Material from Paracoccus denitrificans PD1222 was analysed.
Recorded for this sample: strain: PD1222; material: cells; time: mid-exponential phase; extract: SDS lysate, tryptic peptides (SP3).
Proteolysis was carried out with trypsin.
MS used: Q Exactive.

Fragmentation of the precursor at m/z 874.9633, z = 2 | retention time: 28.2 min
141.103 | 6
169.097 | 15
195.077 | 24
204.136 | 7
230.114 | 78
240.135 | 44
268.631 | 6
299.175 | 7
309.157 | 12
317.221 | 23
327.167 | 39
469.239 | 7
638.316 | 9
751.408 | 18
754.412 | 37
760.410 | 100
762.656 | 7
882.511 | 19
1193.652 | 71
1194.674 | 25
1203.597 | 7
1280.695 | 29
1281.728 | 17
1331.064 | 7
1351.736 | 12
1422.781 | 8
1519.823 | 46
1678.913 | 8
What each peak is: 204.136: y2; 317.221: y3; 754.412: y8; 882.511: y9; 1193.652: y12; 1280.695: y13; 1351.736: y14; 1422.781: y15; 1519.823: y16; 760.410: y16^2+; 230.114: b2; 327.167: b3; 469.239: b5; 751.408: y16-H2O^2+; 309.157: b3-H2O; 1203.597: b13-NH3; 299.175: a3; 141.103: int PA-CO; 169.097: int PA; 240.135: int PAA
Top candidate: TQPAASPVDKPAGPDLGK
Probability: 99%
Runners-up: n/a
Modifications: none | Formula: C76H125N21O26 | Precursor error: +0.9 ppm | Cleavages seen: 9 of 17 | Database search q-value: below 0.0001 | Protein: Peptidase M23B (Pden_2729, A1B5L9) | Position in protein: 251-268 | Residues the ladder does not order: T1-Q2, P7-D9, P11-D15, G17-K18